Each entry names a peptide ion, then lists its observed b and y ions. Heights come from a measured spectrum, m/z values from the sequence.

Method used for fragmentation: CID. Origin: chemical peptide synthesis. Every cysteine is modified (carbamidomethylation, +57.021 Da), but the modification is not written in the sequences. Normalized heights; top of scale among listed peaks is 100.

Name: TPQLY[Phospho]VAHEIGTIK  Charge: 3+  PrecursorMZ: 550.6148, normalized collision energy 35
m/z:181.126 | I:5 | ann:y3++
m/z:199.108 | I:21 | ann:b2+
m/z:260.197 | I:11 | ann:y2+
m/z:327.166 | I:5 | ann:b3+
m/z:399.229 | I:42 | ann:y7++
m/z:418.266 | I:26 | ann:y4+
m/z:434.748 | I:32 | ann:y8++
m/z:440.250 | I:21 | ann:b4+
m/z:484.282 | I:47 | ann:y9++
m/z:495.726 | I:47 | ann:b8++
m/z:531.350 | I:68 | ann:y5+
m/z:560.247 | I:21 | ann:b9++
m/z:605.797 | I:84 | ann:y10++
m/z:616.789 | I:16 | ann:b10++
m/z:645.300 | I:11 | ann:b11++
m/z:660.393 | I:47 | ann:y6+
m/z:662.339 | I:100 | ann:y11++
m/z:683.280 | I:26 | ann:b5+
m/z:695.824 | I:16 | ann:b12++
m/z:726.368 | I:58 | ann:y12++
m/z:752.366 | I:11 | ann:b13++
m/z:774.895 | I:53 | ann:y13++
m/z:782.348 | I:5 | ann:b6+
m/z:797.452 | I:11 | ann:y7+
m/z:853.386 | I:11 | ann:b7+
m/z:868.489 | I:5 | ann:y8+

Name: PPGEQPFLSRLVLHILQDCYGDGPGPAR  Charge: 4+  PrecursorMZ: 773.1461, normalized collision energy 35
m/z:249.145 | I:1 | ann:y5++
m/z:343.209 | I:3 | ann:y3+
m/z:381.177 | I:2 | ann:b4+
m/z:400.230 | I:4 | ann:y4+
m/z:445.212 | I:4 | ann:y9++
m/z:497.283 | I:22 | ann:y5+
m/z:509.235 | I:2 | ann:b5+
m/z:525.227 | I:61 | ann:y10++
m/z:554.305 | I:94 | ann:y6+
m/z:555.291 | I:31 | ann:b10++
m/z:562.323 | I:45 | ann:b15+++
m/z:600.017 | I:28 | ann:b16+++
m/z:606.288 | I:9 | ann:b6+
m/z:611.833 | I:5 | ann:b11++
m/z:642.703 | I:55 | ann:b17+++
m/z:646.770 | I:6 | ann:y12++
m/z:661.367 | I:12 | ann:b12++
m/z:669.331 | I:18 | ann:y7+
m/z:681.046 | I:86 | ann:b18+++
m/z:703.312 | I:24 | ann:y13++
m/z:713.037 | I:2 | ann:y19+++
m/z:717.909 | I:56 | ann:b13++
m/z:726.353 | I:61 | ann:y8+
m/z:734.389 | I:46 | ann:b19+++
m/z:742.048 | I:6 | ann:y20+++
m/z:753.357 | I:7 | ann:b7+
m/z:759.854 | I:14 | ann:y14++
m/z:779.743 | I:6 | ann:y21+++
m/z:786.438 | I:98 | ann:b14++
m/z:788.744 | I:11 | ann:b20+++
m/z:807.751 | I:21 | ann:b21+++
m/z:828.765 | I:10 | ann:y22+++
m/z:842.980 | I:75 | ann:b15++
m/z:846.093 | I:100 | ann:b22+++
m/z:861.116 | I:6 | ann:y23+++
m/z:865.100 | I:33 | ann:b23+++
m/z:866.441 | I:10 | ann:b8+
m/z:884.925 | I:3 | ann:y16++
m/z:889.416 | I:35 | ann:y9+
m/z:897.451 | I:3 | ann:b24+++
m/z:899.522 | I:55 | ann:b16++
m/z:903.802 | I:3 | ann:y24+++
m/z:916.458 | I:11 | ann:b25+++
m/z:934.460 | I:2 | ann:y17++
m/z:946.817 | I:2 | ann:y25+++
m/z:948.809 | I:3 | ann:b26+++
m/z:953.473 | I:3 | ann:b9+
m/z:963.552 | I:24 | ann:b17++
m/z:965.824 | I:16 | ann:y26+++
m/z:972.488 | I:19 | ann:b27+++
m/z:991.002 | I:2 | ann:y18++
m/z:998.175 | I:20 | ann:y27+++
m/z:1021.065 | I:20 | ann:b18++
m/z:1049.447 | I:26 | ann:y10+
m/z:1069.052 | I:1 | ann:y19++
m/z:1101.080 | I:6 | ann:b19++
m/z:1109.574 | I:1 | ann:b10+
m/z:1112.568 | I:4 | ann:y20++
m/z:1164.474 | I:35 | ann:y11+
m/z:1169.110 | I:1 | ann:y21++
m/z:1182.612 | I:1 | ann:b20++
m/z:1211.123 | I:3 | ann:b21++
m/z:1222.658 | I:1 | ann:b11+
m/z:1268.636 | I:3 | ann:b22++
m/z:1291.171 | I:2 | ann:y23++
m/z:1292.532 | I:16 | ann:y12+
m/z:1297.147 | I:2 | ann:b23++
m/z:1321.726 | I:2 | ann:b12+
m/z:1405.616 | I:6 | ann:y13+

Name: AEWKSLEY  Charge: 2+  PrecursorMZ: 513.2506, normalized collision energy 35
m/z:182.081 | I:46 | ann:y1+
m/z:201.087 | I:32 | ann:b2+
m/z:311.124 | I:7 | ann:y2+
m/z:387.166 | I:10 | ann:b3+
m/z:413.211 | I:16 | ann:y6++
m/z:422.714 | I:18 | ann:b7++
m/z:424.208 | I:2 | ann:y3+
m/z:477.732 | I:3 | ann:y7++
m/z:602.293 | I:2 | ann:b5+
m/z:639.335 | I:15 | ann:y5+
m/z:715.377 | I:17 | ann:b6+
m/z:825.414 | I:92 | ann:y6+
m/z:844.420 | I:100 | ann:b7+

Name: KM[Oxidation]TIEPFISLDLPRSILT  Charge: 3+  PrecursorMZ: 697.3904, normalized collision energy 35
m/z:233.150 | I:4 | ann:y2+
m/z:358.686 | I:1 | ann:b6++
m/z:488.762 | I:5 | ann:b8++
m/z:490.269 | I:3 | ann:b4+
m/z:514.311 | I:1 | ann:y9++
m/z:532.278 | I:5 | ann:b9++
m/z:557.827 | I:2 | ann:y10++
m/z:588.820 | I:4 | ann:b10++
m/z:589.367 | I:4 | ann:y5+
m/z:614.369 | I:14 | ann:y11++
m/z:619.312 | I:4 | ann:b5+
m/z:646.334 | I:18 | ann:b11++
m/z:686.420 | I:27 | ann:y6+
m/z:687.903 | I:9 | ann:y12++
m/z:702.876 | I:5 | ann:b12++
m/z:799.504 | I:3 | ann:y7+
m/z:800.951 | I:2 | ann:y14++
m/z:829.453 | I:5 | ann:b14++
m/z:863.433 | I:7 | ann:b7+
m/z:872.969 | I:6 | ann:b15++
m/z:914.531 | I:12 | ann:y8+
m/z:929.511 | I:100 | ann:b16++
m/z:976.517 | I:7 | ann:b8+
m/z:986.053 | I:57 | ann:b17++
m/z:1063.549 | I:2 | ann:b9+
m/z:1114.647 | I:1 | ann:y10+
m/z:1291.660 | I:2 | ann:b11+

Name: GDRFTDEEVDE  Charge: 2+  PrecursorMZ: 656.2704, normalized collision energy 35
m/z:263.087 | I:36 | ann:y2+
m/z:329.157 | I:2 | ann:b3+
m/z:362.156 | I:8 | ann:y3+
m/z:411.175 | I:1 | ann:b7++
m/z:476.225 | I:10 | ann:b4+
m/z:491.198 | I:22 | ann:y4+
m/z:525.230 | I:33 | ann:b9++
m/z:570.246 | I:1 | ann:y9++
m/z:577.273 | I:10 | ann:b5+
m/z:582.744 | I:91 | ann:b10++
m/z:620.241 | I:15 | ann:y5+
m/z:692.300 | I:7 | ann:b6+
m/z:735.268 | I:4 | ann:y6+
m/z:821.342 | I:20 | ann:b7+
m/z:836.316 | I:3 | ann:y7+
m/z:950.385 | I:30 | ann:b8+
m/z:983.384 | I:3 | ann:y8+
m/z:1049.453 | I:100 | ann:b9+
m/z:1164.480 | I:17 | ann:b10+

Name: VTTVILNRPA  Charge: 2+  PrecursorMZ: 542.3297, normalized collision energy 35
m/z:187.108 | I:40 | ann:y2+
m/z:201.123 | I:7 | ann:b2+
m/z:285.672 | I:2 | ann:y5++
m/z:302.171 | I:4 | ann:b3+
m/z:342.214 | I:4 | ann:y6++
m/z:343.209 | I:13 | ann:y3+
m/z:401.239 | I:20 | ann:b4+
m/z:442.272 | I:16 | ann:y8++
m/z:449.279 | I:16 | ann:b8++
m/z:457.252 | I:65 | ann:y4+
m/z:492.795 | I:4 | ann:y9++
m/z:497.806 | I:7 | ann:b9++
m/z:514.324 | I:62 | ann:b5+
m/z:570.336 | I:82 | ann:y5+
m/z:627.408 | I:27 | ann:b6+
m/z:683.420 | I:75 | ann:y6+
m/z:741.451 | I:7 | ann:b7+
m/z:782.488 | I:15 | ann:y7+
m/z:883.536 | I:24 | ann:y8+
m/z:897.552 | I:100 | ann:b8+

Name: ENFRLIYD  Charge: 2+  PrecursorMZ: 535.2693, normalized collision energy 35
m/z:244.093 | I:2 | ann:b2+
m/z:297.108 | I:100 | ann:y2+
m/z:340.192 | I:2 | ann:y5++
m/z:387.219 | I:3 | ann:b6++
m/z:391.161 | I:1 | ann:b3+
m/z:410.192 | I:3 | ann:y3+
m/z:413.727 | I:18 | ann:y6++
m/z:468.751 | I:47 | ann:b7++
m/z:470.748 | I:28 | ann:y7++
m/z:523.276 | I:36 | ann:y4+
m/z:547.262 | I:6 | ann:b4+
m/z:660.346 | I:11 | ann:b5+
m/z:679.377 | I:7 | ann:y5+
m/z:773.430 | I:77 | ann:b6+
m/z:826.446 | I:8 | ann:y6+
m/z:936.494 | I:7 | ann:b7+

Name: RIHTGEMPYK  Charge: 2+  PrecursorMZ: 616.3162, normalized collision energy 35
m/z:270.192 | I:1 | ann:b2+
m/z:310.176 | I:9 | ann:y2+
m/z:347.685 | I:7 | ann:b6++
m/z:407.229 | I:45 | ann:y3+
m/z:413.205 | I:9 | ann:b7++
m/z:461.732 | I:18 | ann:b8++
m/z:481.724 | I:2 | ann:y8++
m/z:508.299 | I:6 | ann:b4+
m/z:538.269 | I:54 | ann:y4+
m/z:543.263 | I:18 | ann:b9++
m/z:565.320 | I:7 | ann:b5+
m/z:667.312 | I:3 | ann:y5+
m/z:694.363 | I:63 | ann:b6+
m/z:724.333 | I:4 | ann:y6+
m/z:825.404 | I:100 | ann:b7+
m/z:922.456 | I:4 | ann:b8+
m/z:962.440 | I:4 | ann:y8+
m/z:1075.524 | I:3 | ann:y9+
m/z:1085.520 | I:27 | ann:b9+

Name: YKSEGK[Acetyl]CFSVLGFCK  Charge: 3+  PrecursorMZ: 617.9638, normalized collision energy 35
m/z:227.610 | I:2 | ann:y3++
m/z:292.166 | I:7 | ann:b2+
m/z:307.143 | I:6 | ann:y2+
m/z:312.662 | I:3 | ann:y5++
m/z:362.197 | I:3 | ann:y6++
m/z:368.187 | I:2 | ann:b6++
m/z:379.198 | I:1 | ann:b3+
m/z:405.713 | I:1 | ann:y7++
m/z:448.203 | I:4 | ann:b7++
m/z:454.212 | I:13 | ann:y3+
m/z:479.247 | I:5 | ann:y8++
m/z:508.240 | I:6 | ann:b4+
m/z:511.233 | I:100 | ann:y4+
m/z:521.737 | I:11 | ann:b8++
m/z:559.262 | I:11 | ann:y9++
m/z:565.262 | I:10 | ann:b5+
m/z:624.317 | I:42 | ann:y5+
m/z:644.315 | I:2 | ann:y10++
m/z:671.329 | I:50 | ann:b11++
m/z:672.826 | I:6 | ann:y11++
m/z:699.840 | I:9 | ann:b12++
m/z:723.386 | I:18 | ann:y6+
m/z:735.367 | I:13 | ann:b6+
m/z:737.347 | I:2 | ann:y12++
m/z:773.374 | I:5 | ann:b13++
m/z:780.863 | I:19 | ann:y13++
m/z:810.418 | I:24 | ann:y7+
m/z:844.910 | I:4 | ann:y14++
m/z:853.389 | I:10 | ann:b14++
m/z:895.398 | I:5 | ann:b7+
m/z:957.486 | I:8 | ann:y8+
m/z:1042.466 | I:4 | ann:b8+
m/z:1117.517 | I:4 | ann:y9+
m/z:1129.498 | I:2 | ann:b9+
m/z:1228.567 | I:3 | ann:b10+